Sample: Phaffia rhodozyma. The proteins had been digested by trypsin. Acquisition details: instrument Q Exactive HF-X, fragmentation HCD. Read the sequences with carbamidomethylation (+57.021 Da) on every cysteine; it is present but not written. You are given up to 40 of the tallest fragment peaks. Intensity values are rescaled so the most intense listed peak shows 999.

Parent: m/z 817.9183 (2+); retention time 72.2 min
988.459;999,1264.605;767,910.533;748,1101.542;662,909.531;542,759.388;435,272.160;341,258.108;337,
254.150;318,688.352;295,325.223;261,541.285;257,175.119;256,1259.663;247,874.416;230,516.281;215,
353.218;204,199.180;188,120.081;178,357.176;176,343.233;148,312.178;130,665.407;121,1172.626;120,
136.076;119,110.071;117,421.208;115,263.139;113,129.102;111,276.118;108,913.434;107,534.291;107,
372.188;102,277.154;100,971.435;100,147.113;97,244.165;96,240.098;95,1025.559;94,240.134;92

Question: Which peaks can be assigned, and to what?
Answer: 110.07 [immonium H], 120.08 [immonium F], 136.08 [immonium Y], 175.12 [y1+], 244.17 [a3+], 254.15 [b3-H2O+], 263.14 [int VY], 272.16 [b3+], 277.15 [int YI], 312.18 [y2+], 353.22 [b4-H2O+], 421.21 [int GTVY], 516.28 [b5-H2O+], 534.29 [b5+], 541.29 [y5+], 688.35 [y6+], 759.39 [y7+], 874.42 [y8+], 971.44 [y9-NH3+], 988.46 [y9+], 1101.54 [y10+], 1264.61 [y11+]

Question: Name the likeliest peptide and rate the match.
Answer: LGTVYINDAFGTAHR
Est. probability: 99%
Other contenders: nothing close

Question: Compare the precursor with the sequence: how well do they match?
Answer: Expected m/z 817.9179; deviation +0.5 ppm.

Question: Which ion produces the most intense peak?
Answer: The ion y9+ gives the peak at m/z 988.459; it corresponds to the last 9 residues (NDAFGTAHR), charge 1+.